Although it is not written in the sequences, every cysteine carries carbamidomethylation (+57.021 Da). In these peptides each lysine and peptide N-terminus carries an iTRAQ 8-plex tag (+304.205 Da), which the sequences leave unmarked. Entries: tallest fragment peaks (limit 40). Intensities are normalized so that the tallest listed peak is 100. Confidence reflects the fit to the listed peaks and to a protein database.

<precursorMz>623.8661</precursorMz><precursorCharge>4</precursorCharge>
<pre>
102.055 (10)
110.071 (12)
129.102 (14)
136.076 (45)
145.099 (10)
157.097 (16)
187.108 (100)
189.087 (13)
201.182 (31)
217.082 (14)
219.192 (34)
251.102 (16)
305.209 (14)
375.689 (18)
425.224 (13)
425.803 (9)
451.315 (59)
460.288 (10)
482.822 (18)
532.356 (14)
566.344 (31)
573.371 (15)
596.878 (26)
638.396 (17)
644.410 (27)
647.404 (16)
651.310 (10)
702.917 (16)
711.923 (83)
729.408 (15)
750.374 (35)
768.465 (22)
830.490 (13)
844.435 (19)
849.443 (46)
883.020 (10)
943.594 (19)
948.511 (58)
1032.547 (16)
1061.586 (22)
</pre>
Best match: KINVETELIDYDK
Estimated probability: 0.99
Modified residues: only the fixed ones | Theoretical neutral mass: 2491.4302 Da | Precursor error: +2.0 ppm | Cleavages seen: 11 of 12 | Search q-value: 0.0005 | Protein match: Serine hydroxymethyltransferase (C7M84_015982, A0A3R7QFR9) | Position in protein: 183-195 | Peptide ends: one end was not made by the enzyme | Stretches of unproven order: K1-I2
Fragment matches: E immonium = 102.055, Y immonium = 136.076, whole tag = 305.209, b2²⁺ = 425.803, y1 = 451.315, b3²⁺ = 482.822, b4²⁺ = 532.356, y2 = 566.344, b5²⁺ = 596.878, b6-H2O²⁺ = 638.396, b6²⁺ = 647.404, b7-H2O²⁺ = 702.917, b7²⁺ = 711.923, y3 = 729.408, b8²⁺ = 768.465, y4 = 844.435

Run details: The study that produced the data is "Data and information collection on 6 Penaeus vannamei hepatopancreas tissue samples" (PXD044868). Sample: Penaeus vannamei. Conditions of this sample: material: hepatopancreas; treatment: white spot syndrome virus infection; time: 12 h post infection. Cleaved with trypsin. Instrument = Q Exactive HF.